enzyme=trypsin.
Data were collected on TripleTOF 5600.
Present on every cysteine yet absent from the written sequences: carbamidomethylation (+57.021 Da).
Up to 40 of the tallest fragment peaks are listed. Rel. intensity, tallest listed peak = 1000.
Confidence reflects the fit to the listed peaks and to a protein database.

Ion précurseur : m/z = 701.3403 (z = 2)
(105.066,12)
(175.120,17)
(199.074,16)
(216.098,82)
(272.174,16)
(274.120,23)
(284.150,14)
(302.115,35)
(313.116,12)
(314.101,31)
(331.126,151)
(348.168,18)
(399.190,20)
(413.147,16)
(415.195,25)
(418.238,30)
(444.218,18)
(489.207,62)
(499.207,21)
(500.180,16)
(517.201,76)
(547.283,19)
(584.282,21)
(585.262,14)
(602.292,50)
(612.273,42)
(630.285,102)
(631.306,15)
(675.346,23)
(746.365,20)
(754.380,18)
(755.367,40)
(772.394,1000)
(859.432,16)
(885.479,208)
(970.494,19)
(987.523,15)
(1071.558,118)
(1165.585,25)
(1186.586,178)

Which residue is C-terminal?
Arginine, R.

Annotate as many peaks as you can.
175.120: y1 +R, 418.238: y4 +GSV, 547.283: y5 +E, 675.346: y6 +Q, 772.394: y7 +P, 885.479: y8 +L, 1071.558: y9 +W, 1186.586: y10 +D, 216.098: b2 +SQ, 331.126: b3 +D, 517.201: b4 +W, 630.285: b5 +L, 754.380: y7-H2O, 755.367: y7-NH3, 199.074: b2-NH3, 313.116: b3-H2O, 314.101: b3-NH3, 500.180: b4-NH3, 612.273: b5-H2O, 489.207: a4, 602.292: a5, 274.120: DW-CO internal, 302.115: DW internal, 415.195: DWL internal

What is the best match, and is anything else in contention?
{"SQDWLPQEGSVR": "99%"}

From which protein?
SPATA31 subfamily F member 3 (A0A4X1W1H0), residues 84 to 95 (other genes whose proteins hold it: 4).

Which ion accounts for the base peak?
For m/z 772.394, the assignment is y7: the last 7 residues (PQEGSVR), charge 1+.

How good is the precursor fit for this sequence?
The mass error is -1.7 ppm, as the calculated m/z is 701.3415.

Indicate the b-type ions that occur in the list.
b2, b3, b4 and b5.